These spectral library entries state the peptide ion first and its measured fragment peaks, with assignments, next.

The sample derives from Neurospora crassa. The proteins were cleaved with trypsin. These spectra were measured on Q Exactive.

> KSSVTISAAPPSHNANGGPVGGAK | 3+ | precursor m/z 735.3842
1360.658,0.16
1359.674,0.21 = y15
1263.632,0.05
1262.608,0.19 = y14
1211.509,0.20
1165.560,0.07 = y13
1140.476,0.17
1078.534,0.06 = y12
1028.481,0.04
979.439,0.05
978.413,0.14
977.424,0.30
941.473,0.17 = y11
862.380,0.18
845.471,0.21 = b9
844.372,0.05
828.446,0.04 = b9-NH3
827.453,0.24 = y10
794.888,0.06 = y18^2+
756.399,0.19 = y9
733.344,0.15
716.357,0.04 = b15-NH3^2+
680.343,1.00 = y15^2+
671.827,0.13 = y15-NH3^2+
671.349,0.06 = y15-H2O^2+
642.356,0.13 = y8
631.817,0.16 = y14^2+
616.365,0.06 = b6
604.291,0.05
585.342,0.05 = y7
539.771,0.07 = y12^2+
528.317,0.04 = y6
417.247,0.07
402.236,0.06 = b4
391.209,0.04
357.178,0.07
355.198,0.05
332.193,0.33 = y4
311.137,0.27
288.204,0.13
283.141,0.05
282.146,0.06 = int(PPS)
275.173,0.06 = y3
270.146,0.04
258.109,0.14
256.131,0.05
254.151,0.05 = int(GPV)
246.157,0.24
244.166,0.12
240.098,0.50
216.135,0.06 = b2
212.104,0.06 = int(GGP)
207.113,0.12
201.124,0.06 = y2-NH3
195.113,0.05 = int(PP)
175.120,0.35
171.114,0.05
147.113,0.12 = y1
147.077,0.06
136.076,0.24
130.087,0.13 = y1-NH3
129.103,0.68 = y1-H2O
129.066,0.20 = int(GA)
110.072,0.34 = immonium H
Confidence in the match: almost certain, 99%

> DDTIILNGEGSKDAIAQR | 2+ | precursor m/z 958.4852
1471.772,0.10 = y14
1358.710,0.25 = y13
1341.693,0.09 = y13-NH3
1245.629,0.23 = y12
1229.569,0.07
1228.598,0.12 = y12-NH3
1179.603,0.07
1178.616,0.13
1131.578,0.20 = y11
1074.544,0.05 = y10
968.476,0.11
950.465,0.05
946.509,0.07
945.518,0.19 = y9
888.462,0.05
831.424,0.13
775.380,0.03
736.395,0.04 = y14^2+
687.366,0.04
679.853,0.07 = y13^2+
673.363,0.09 = y6
671.346,0.05 = y13-NH3^2+
623.315,0.11 = y12^2+
616.332,0.20
563.294,0.05
559.341,0.05
558.346,0.27 = y5
558.273,0.08 = b5
545.281,0.05
540.268,0.07 = b5-H2O
487.298,0.05 = y4
445.193,0.48 = b4
427.184,0.47 = b4-H2O
417.195,0.19 = a4
404.251,0.10
400.165,0.14
399.187,0.10
382.156,0.07
374.217,0.12 = y3
332.107,1.00 = b3
315.074,0.05
314.098,0.52 = b3-H2O
312.156,0.04
304.114,0.07 = a3
293.114,0.06
291.167,0.20
286.104,0.07
285.156,0.05 = int(LNG)
275.082,0.15
258.054,0.05
231.062,0.14 = b2
230.060,0.05
227.175,0.03 = int(II)
215.140,0.03 = int(TI)
213.087,0.06
204.134,0.12
199.181,0.05 = int(II-CO)
187.145,0.05 = int(TI-CO)
175.119,0.11 = y1
147.113,0.06
136.076,0.08
133.043,0.07
129.103,0.12
110.072,0.08
Confidence in the match: almost certain, 99%

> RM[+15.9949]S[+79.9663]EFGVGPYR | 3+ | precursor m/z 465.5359
804.271,0.07 = b6
706.295,0.17 = b6-H3PO4
686.295,0.06
648.349,0.18 = y6
642.300,0.13
591.328,0.10 = y5
564.352,0.06
502.209,0.37 = b4-H3PO4
498.340,0.11
492.258,0.72 = y4
475.220,0.13
467.264,0.09
455.262,0.16
438.208,0.12
435.237,0.20 = y3
418.208,0.08 = y3-NH3
416.728,0.08
373.165,0.09 = b3-H3PO4
338.184,0.17 = y2
329.195,0.05
309.166,0.07
304.142,0.12 = b2
302.713,0.05
280.664,0.05
272.171,0.10
255.144,0.06
252.077,0.10
246.632,0.06 = y4^2+
244.165,0.12
240.148,0.07 = b2-CH4SO
237.123,0.10
234.147,0.06
233.128,0.08
226.156,0.07
218.122,0.16 = y3^2+
212.103,0.10
197.128,0.05
184.074,0.09
183.150,0.07
181.097,0.06
181.061,0.08
175.119,0.54 = y1
171.113,0.08
169.134,0.08
158.092,0.11 = y1-NH3
157.096,0.07 = int(GV)
155.082,0.18 = int(GP)
152.057,0.11
147.113,0.16
143.118,0.10
141.103,0.05
136.076,0.23 = immonium Y
136.063,0.10
133.086,0.05
130.087,0.12
129.103,0.62 = int(GV-CO)
127.087,0.20 = int(GP-CO)
120.081,1.00 = immonium F
116.071,0.05
115.087,0.10
112.087,0.11 = immonium R-NH3
110.072,0.21
102.055,0.05 = immonium E
101.071,0.06
Confidence in the match: almost certain, 99%

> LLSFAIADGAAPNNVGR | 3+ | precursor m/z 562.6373
1041.513,0.09 = y11
952.524,0.08
876.465,0.08
855.442,0.09 = y9
743.460,0.11
729.392,0.09
727.386,0.17 = y7
688.373,0.12
686.348,0.06
672.368,0.06
660.336,0.12
656.350,1.00 = y6
639.320,0.08 = y6-NH3
627.381,0.07 = b6-H2O
617.334,0.12
587.305,0.06
559.296,0.25 = y5
542.267,0.06 = y5-NH3
532.316,0.07 = b5
518.270,0.51
514.302,0.07 = b5-H2O
460.287,0.06
445.251,0.14 = y4
419.233,0.12 = int(LSFA)
401.220,0.06
331.210,0.06 = y3
328.678,0.27 = y6^2+
326.142,0.07
306.146,0.21 = int(SFA)
286.147,0.06
249.124,0.07
244.092,0.13 = int(ADG)
235.107,0.16 = int(SF)
232.140,0.07 = y2
227.176,0.11 = b2
221.129,0.09
216.098,0.08
213.088,0.05
212.104,0.12 = int(PN)
207.113,0.14 = int(SF-CO)
201.124,0.16 = int(LS)
199.181,0.31 = a2
187.072,0.05 = int(AD)
185.129,0.08 = int(AI)
184.074,0.14
182.082,0.07
176.107,0.07
175.120,0.41 = y1
173.129,0.33 = int(LS-CO)
171.113,0.07
165.055,0.08
159.092,0.11
158.093,0.06 = y1-NH3
157.134,0.07 = int(AI-CO)
147.113,0.11
143.118,0.06
136.076,0.38
130.087,0.06
129.103,0.44
129.066,0.06 = int(GA)
120.081,0.53 = immonium F
115.087,0.06
110.072,0.41
101.072,0.12 = int(GA-CO)
Confidence in the match: almost certain, 99%